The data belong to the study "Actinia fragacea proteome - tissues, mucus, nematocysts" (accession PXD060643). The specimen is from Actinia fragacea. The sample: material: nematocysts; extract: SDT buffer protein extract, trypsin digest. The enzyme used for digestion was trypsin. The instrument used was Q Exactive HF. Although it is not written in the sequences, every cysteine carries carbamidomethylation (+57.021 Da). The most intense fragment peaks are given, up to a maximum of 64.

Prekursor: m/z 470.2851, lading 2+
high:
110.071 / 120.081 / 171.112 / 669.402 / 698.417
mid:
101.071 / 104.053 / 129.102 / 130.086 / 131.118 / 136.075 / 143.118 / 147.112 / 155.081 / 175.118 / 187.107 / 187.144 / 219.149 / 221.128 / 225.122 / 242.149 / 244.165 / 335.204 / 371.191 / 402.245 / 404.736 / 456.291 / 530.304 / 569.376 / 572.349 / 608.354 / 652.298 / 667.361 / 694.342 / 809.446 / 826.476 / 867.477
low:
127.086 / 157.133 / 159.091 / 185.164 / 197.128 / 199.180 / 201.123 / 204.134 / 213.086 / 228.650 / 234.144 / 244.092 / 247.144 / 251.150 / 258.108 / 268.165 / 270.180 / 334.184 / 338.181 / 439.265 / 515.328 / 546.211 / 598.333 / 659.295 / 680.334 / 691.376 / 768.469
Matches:
1) IQELPLAR - 99%
Chemical formula: C42H74N12O12
Cleavages seen: 5 of 7
From protein: Nuclear transcription factor Y subunit gamma (LOC116287247, A0A6P8HB86)
Residues: 38-45
Measured neutral mass: 938.556 Da
Residues whose order the peaks leave open: P5-A7
Peak assignments: [(101.071, "Imm-Q"), (175.118, "y(1)+"), (225.122, "b(2)-NH3+"), (228.650, "y(4)++"), (242.149, "b(2)+"), (371.191, "b(3)+"), (404.736, "y(7)-H2O++"), (439.265, "y(4)-NH3+"), (456.291, "y(4)+"), (569.376, "y(5)+"), (698.417, "y(6)+"), (809.446, "y(7)-NH3+"), (826.476, "y(7)+")]